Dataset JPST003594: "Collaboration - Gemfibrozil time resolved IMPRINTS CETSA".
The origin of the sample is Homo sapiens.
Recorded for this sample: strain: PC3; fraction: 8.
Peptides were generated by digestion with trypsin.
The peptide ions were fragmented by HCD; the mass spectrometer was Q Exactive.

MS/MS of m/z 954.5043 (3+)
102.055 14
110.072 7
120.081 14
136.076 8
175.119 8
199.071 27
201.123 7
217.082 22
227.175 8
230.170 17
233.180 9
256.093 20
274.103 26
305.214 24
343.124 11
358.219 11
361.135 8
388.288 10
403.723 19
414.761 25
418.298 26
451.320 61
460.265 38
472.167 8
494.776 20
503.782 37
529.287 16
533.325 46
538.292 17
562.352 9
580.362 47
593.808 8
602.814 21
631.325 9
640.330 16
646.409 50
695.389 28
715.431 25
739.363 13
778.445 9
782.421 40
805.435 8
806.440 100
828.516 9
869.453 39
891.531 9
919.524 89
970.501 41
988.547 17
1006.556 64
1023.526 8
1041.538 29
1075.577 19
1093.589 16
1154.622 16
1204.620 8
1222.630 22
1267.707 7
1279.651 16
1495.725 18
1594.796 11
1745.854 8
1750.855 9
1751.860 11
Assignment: [+304.2071]-IDLC[+57.0215]LSSEGSEVILATSSDEK[+304.2071] (very strong, 99%)
Mods: a TMTpro tag on the N-terminus, carbamidomethylation on C4 and a TMTpro tag on K21
Mass error: +1.3 ppm
Bond coverage: 19 of 20
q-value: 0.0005
Protein match: Intraflagellar transport protein 25 homolog (IFT25, Q9Y547)
Position in protein: 4-24
Stretches of unproven order: S10-E11
Peak labels: {"102.055": "Imm-E", "199.071": "internal SE-18", "201.123": "internal LS", "217.082": "internal SE", "227.175": "internal IL", "256.093": "internal SEG-18", "274.103": "internal SEG", "305.214": "whole tag", "361.135": "internal SSEG", "418.298": "b1", "451.320": "y1", "533.325": "b2", "562.352": "y2-18", "580.362": "y2", "646.409": "b3", "695.389": "y3", "778.445": "a4", "782.421": "y4", "806.440": "b4", "869.453": "y5", "891.531": "a5", "919.524": "b5", "970.501": "y6", "988.547": "b6-18", "1006.556": "b6", "1023.526": "y7-18", "1041.538": "y7", "1075.577": "b7-18", "1093.589": "b7", "1154.622": "y8", "1204.620": "b8-18", "1222.630": "b8", "1267.707": "y9", "1279.651": "b9", "1495.725": "b11", "1594.796": "b12"}